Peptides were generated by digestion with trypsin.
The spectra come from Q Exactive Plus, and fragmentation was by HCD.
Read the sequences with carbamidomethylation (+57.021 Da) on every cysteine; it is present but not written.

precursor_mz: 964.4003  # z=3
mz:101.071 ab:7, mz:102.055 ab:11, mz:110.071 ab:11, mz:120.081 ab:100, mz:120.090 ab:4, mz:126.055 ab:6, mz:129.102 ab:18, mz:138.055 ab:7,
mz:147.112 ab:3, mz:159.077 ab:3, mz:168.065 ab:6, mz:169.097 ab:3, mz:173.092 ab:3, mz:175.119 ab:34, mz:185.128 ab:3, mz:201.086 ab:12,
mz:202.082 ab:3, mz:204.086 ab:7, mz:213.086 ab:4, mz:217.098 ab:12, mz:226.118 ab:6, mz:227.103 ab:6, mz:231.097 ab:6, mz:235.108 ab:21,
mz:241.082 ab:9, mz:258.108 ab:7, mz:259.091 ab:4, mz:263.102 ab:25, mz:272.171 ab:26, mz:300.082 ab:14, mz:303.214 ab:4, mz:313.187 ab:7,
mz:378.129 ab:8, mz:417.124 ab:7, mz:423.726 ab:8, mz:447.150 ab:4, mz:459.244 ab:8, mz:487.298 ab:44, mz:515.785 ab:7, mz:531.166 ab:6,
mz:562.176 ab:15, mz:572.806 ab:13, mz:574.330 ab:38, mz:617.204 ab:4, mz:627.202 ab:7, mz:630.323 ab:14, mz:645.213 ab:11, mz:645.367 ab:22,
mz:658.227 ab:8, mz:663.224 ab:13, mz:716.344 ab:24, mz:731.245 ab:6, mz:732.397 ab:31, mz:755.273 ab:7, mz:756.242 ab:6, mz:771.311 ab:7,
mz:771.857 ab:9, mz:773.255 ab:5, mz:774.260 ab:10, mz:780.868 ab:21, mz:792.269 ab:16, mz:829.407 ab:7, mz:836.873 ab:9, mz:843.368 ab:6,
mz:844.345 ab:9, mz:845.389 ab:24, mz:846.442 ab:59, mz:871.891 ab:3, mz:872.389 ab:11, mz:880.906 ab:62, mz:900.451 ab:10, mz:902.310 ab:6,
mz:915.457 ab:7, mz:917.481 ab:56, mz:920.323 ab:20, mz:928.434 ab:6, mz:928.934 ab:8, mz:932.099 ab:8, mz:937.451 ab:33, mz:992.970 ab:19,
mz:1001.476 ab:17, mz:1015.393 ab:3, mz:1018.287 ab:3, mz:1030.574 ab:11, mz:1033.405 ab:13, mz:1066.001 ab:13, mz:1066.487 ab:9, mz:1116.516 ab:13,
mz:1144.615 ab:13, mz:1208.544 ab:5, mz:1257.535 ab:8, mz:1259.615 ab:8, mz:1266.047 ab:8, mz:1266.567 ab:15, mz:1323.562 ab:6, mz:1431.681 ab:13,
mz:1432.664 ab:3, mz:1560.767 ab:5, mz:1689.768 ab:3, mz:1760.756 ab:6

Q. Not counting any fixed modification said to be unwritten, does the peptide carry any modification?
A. Reportable modification: yes; phosphorylation on S4.

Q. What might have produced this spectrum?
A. FDDS[Phospho]DTEQIAEEGDDNLANSASPSKR, 95%

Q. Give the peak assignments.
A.
101.071: imm(Q)
102.055: imm(E)
120.081: imm(F)
159.077: internal SA
173.092: internal AE-CO
175.119: y1
185.128: internal IA
201.086: internal AE
202.082: internal NS
213.086: internal TE-H2O
231.097: internal TE
235.108: a2
241.082: internal EE-H2O
258.108: internal EQ
259.091: internal EE
263.102: b2
303.214: y2
313.187: internal QIA
378.129: b3
417.124: internal EGDD
423.726: y8²⁺
447.150: b4-H3PO4
459.244: y9²⁺
487.298: y4
515.785: y10²⁺
562.176: b5-H3PO4
572.806: y11²⁺
574.330: y5
630.323: y12²⁺
645.367: y6
663.224: b6-H3PO4
716.344: y14²⁺
732.397: y7
771.857: y15-H2O²⁺
780.868: y15²⁺
792.269: b7-H3PO4
836.873: y16-NH3²⁺
845.389: y16²⁺
846.442: y8
872.389: y17-NH3²⁺
880.906: y17²⁺
900.451: y9-NH3
917.481: y9
920.323: b8-H3PO4
928.434: y18-H2O²⁺
928.934: y18-NH3²⁺
937.451: y18²⁺
992.970: y19-NH3²⁺
1001.476: y19²⁺
1033.405: b9-H3PO4
1066.001: y20²⁺
1116.516: y21²⁺
1144.615: y11
1208.544: y23-H3PO4²⁺
1257.535: y23²⁺
1323.562: y25-H3PO4²⁺
1431.681: y14
1689.768: y16

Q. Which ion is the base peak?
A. m/z 120.081, ion imm(F), the immonium ion of phenylalanine.

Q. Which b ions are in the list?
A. b2 and b3.